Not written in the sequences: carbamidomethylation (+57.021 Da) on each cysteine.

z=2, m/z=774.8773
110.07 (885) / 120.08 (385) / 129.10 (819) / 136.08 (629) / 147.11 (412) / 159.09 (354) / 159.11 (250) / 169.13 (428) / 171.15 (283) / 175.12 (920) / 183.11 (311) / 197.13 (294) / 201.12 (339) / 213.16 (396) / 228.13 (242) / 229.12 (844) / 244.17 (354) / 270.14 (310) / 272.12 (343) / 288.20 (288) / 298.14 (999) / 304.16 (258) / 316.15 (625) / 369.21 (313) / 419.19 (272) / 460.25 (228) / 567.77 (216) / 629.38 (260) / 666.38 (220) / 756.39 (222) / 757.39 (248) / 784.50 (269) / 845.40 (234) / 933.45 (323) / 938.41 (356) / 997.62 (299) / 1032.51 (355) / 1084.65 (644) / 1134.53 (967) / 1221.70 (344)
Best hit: LDSVPVEEQEEFK
How sure: high
Chemical formula: C68H105N15O26
Error: +2.9 ppm
Matched intensity: 36%
Bond coverage: 5 of 12
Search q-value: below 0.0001
Protein match: Kinetochore protein Nuf2 (NUF2, Q9BZD4)
Protein positions: 169-181
Species: Homo sapiens
Fragment assignments: y1 (147.11) | y7 (938.41) | y9 (1134.53) | y9^2 (567.77) | b2 (229.12) | b3 (316.15) | y1-H2O (129.10) | b3-H2O (298.14) | a2 (201.12) | imm F (120.08)

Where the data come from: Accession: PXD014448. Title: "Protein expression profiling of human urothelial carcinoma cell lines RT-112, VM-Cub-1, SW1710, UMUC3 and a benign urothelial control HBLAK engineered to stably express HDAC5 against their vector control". The origin of the sample is Homo sapiens. The digest was prepared with trypsin. Instrument = Q Exactive; fragmentation = HCD.